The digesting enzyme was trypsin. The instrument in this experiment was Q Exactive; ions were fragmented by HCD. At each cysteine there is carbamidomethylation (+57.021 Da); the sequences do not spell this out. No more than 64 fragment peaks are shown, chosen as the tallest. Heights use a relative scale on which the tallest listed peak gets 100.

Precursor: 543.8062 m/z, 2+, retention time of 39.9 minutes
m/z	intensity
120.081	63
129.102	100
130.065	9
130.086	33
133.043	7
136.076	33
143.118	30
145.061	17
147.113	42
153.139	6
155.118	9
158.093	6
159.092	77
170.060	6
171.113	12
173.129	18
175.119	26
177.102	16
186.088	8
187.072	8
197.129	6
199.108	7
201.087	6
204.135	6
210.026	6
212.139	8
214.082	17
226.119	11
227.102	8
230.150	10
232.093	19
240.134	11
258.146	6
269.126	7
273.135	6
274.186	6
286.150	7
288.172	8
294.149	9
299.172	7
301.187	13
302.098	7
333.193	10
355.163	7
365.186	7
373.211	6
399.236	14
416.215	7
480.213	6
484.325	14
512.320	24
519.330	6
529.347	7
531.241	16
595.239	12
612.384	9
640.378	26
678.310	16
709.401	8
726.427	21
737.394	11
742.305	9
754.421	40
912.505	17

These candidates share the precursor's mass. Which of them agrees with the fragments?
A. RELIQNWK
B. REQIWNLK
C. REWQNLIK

A fits best.

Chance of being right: 99%
Ions assigned: 129.102 y1-H2O; 159.092 imm(W); 147.113 y1; 754.421 b6; 130.086 y1-NH3; 640.378 b5; 512.320 b4; 726.427 a6; 399.236 b3; 484.325 a4; 737.394 b6-NH3; 333.193 y2; 612.384 a5; 286.150 b2; 269.126 b2-NH3